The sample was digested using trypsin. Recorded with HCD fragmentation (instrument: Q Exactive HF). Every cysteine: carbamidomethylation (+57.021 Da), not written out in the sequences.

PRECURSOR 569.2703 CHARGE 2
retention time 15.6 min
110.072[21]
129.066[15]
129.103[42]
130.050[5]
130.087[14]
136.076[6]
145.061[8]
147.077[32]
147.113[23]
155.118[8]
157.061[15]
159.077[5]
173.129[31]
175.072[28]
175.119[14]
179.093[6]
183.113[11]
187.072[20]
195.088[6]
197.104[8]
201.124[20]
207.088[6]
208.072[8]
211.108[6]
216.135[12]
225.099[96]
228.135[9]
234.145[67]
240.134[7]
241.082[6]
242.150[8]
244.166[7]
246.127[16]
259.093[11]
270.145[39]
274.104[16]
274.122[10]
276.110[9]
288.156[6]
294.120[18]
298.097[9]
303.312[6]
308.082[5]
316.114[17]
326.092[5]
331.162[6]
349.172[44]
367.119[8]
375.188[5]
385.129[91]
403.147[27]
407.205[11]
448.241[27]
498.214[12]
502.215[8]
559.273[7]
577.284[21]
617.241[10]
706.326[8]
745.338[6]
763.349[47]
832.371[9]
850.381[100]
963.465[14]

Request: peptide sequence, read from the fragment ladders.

The 2+ precursor ion, m/z 569.2703, has neutral mass 1136.526 Da.

We read the y series from the C-terminus, starting from water plus a proton (19.018):
y1 147.113: +128.095 = K
y2 234.145: +87.032 = S
y3 349.172: +115.027 = D
y4 448.241: +99.069 = V
y5 577.284: +129.043 = E
y6 706.326: +129.042 = E
y7 763.349: +57.023 = G
y8 850.381: +87.032 = S
y9 963.465: +113.084 = L/I
End of the y ladder to MH+: 174.07 = maybe S + S

The b-ion series, read from the N-terminus, with a start of 1.007 (one proton):
b2 175.072: +174.065 = maybe S + S
b3 288.156: +113.084 = L/I
b4 375.188: +87.032 = S

The steps fix [gap 174.065]LSGEEVDSK, where a mass stands for residues that they leave open. Mass does not tell L from I, so L stands for either.

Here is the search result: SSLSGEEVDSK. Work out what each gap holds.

174.065 = SS (calculated 174.064)
Calculated mass 1136.520 Da; observed 1136.526 Da.

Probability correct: 99%
Peak labels: 147.113 is y1 | 234.145 is y2 | 349.172 is y3 | 448.241 is y4 | 577.284 is y5 | 706.326 is y6 | 763.349 is y7 | 850.381 is y8 | 963.465 is y9 | 175.072 is b2 | 288.156 is b3 | 375.188 is b4 | 129.103 is y1-H2O | 130.087 is y1-NH3 | 216.135 is y2-H2O | 331.162 is y3-H2O | 559.273 is y5-H2O | 745.338 is y7-H2O | 832.371 is y8-H2O | 157.061 is b2-H2O | 270.145 is b3-H2O | 147.077 is a2 | 145.061 is internal SG | 159.077 is internal GE-CO | 173.129 is internal SL-CO | 183.113 is internal SL-H2O | 187.072 is internal GE | 201.124 is internal SL | 241.082 is internal EE-H2O | 259.093 is internal EE | 274.104 is internal SGE | 316.114 is internal GEE | 403.147 is internal SGEE